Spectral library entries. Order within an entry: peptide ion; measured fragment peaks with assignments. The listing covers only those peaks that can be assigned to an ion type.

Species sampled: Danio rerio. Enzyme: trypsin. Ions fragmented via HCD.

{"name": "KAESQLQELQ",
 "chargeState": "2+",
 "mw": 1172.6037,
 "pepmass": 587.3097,
 "ms2": [[129.07, 58, "y1-H2O"], [130.05, 549, "y1-NH3"], [147.08, 999, "y1"], [240.10, 71, "int. QE-H2O"], [242.15, 94, "y2-H2O"], [243.13, 67, "y2-NH3"], [258.11, 100, "int. QE"], [260.16, 218, "y2"], [311.17, 49, "b3-H2O"], [329.18, 117, "b3"], [371.19, 115, "y3-H2O"], [457.73, 44, "b8++"], [544.27, 170, "b5"], [629.36, 43, "a6"], [639.35, 54, "b6-H2O"], [657.36, 244, "b6"], [767.41, 85, "b7-H2O"], [768.40, 81, "b7-NH3"], [785.42, 228, "b7"], [897.44, 78, "b8-NH3"], [914.46, 439, "b8"], [999.55, 53, "a9"], [1027.55, 109, "b9"]]}
Probability: 99%